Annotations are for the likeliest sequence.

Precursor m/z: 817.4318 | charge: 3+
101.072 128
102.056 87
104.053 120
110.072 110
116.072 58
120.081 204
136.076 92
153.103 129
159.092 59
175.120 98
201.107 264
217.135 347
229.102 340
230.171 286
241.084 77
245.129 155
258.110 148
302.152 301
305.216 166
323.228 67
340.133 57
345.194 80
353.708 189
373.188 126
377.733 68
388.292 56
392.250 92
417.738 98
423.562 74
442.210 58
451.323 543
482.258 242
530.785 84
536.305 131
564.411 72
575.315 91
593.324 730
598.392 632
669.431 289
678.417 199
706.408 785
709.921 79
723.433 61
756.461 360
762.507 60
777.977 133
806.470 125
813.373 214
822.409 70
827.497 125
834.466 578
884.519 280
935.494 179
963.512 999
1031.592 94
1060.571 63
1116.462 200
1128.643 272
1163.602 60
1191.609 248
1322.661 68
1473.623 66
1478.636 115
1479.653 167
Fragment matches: immonium Q at 101.072 | immonium E at 102.056 | immonium M at 104.053 | immonium F at 120.081 | int(PM-CO) at 201.107 | int(PF-CO) at 217.135 | int(PM) at 229.102 | int(PF) at 245.129 | int(QE) at 258.110 | int(PFG) at 302.152 | tag ion at 305.216 | int(PFGA) at 373.188 | b1 at 392.250 | y1 at 451.323 | b3 at 536.305 | b4-H2O at 575.315 | b4 at 593.324 | y2 at 598.392 | y3 at 669.431 | a5 at 678.417 | b5 at 706.408 | y4 at 756.461 | a6 at 806.470 | y5 at 827.497 | b6 at 834.466 | y6 at 884.519 | b7 at 963.512 | y7 at 1031.592 | b8 at 1060.571 | y8 at 1128.643 | b9 at 1191.609 | b10 at 1322.661
Peptide matches:
* [TMTpro]-SGSGLQEPMMPFGASAFK[TMTpro], probability 0.99
PTMs: a TMTpro tag on the N-terminus and a TMTpro tag on K18
Elemental formula: C97[13C]14H174N22[15N]4O31S2
Calculated monoisotopic mass: 2449.2631 Da
Intensity explained: 72%
Order not fixed by the main ion series: G2-S3

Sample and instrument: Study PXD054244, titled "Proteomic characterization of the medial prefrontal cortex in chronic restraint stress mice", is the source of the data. Taxonomy: Mus musculus. Experimental condition: material: medial prefrontal cortex. The digestion used trypsin. Source instrument: Orbitrap Fusion Lumos.